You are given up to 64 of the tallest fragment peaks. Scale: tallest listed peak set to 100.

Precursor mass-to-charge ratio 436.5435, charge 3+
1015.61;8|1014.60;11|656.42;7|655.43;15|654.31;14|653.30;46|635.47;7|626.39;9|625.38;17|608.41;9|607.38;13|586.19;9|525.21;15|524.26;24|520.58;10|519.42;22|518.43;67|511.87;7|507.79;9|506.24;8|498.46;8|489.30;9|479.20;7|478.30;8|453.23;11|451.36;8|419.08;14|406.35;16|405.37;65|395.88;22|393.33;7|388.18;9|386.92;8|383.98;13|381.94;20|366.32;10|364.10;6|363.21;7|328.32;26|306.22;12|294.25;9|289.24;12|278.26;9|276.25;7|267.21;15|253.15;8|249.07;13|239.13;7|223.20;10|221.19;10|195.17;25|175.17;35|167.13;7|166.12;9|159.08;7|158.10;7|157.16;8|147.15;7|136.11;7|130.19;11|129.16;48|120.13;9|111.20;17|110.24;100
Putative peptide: HGVS[Formyl]DEHIVMR 75%
Peak assignments: [(175.17, "y1"), (306.22, "y2"), (405.37, "y3"), (518.43, "y4"), (655.43, "y5"), (328.32, "y5^2+"), (1014.60, "y8"), (507.79, "y8^2+"), (586.19, "y10^2+"), (195.17, "b2"), (294.25, "b3"), (524.26, "b5"), (653.30, "b6"), (395.88, "b7^2+"), (157.16, "y1-H2O"), (289.24, "y2-NH3"), (276.25, "b3-H2O"), (506.24, "b5-H2O"), (386.92, "b7-H2O^2+"), (110.24, "imm H"), (406.35, "y3 iso1"), (519.42, "y4 iso1"), (654.31, "b6 iso1"), (656.42, "y5 iso1"), (1015.61, "y8 iso1")]

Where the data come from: Protease for the digest: trypsin. Instrument: Orbitrap Fusion (fragmentation by HCD). The fragment scans are low resolution (about ±0.5 m/z).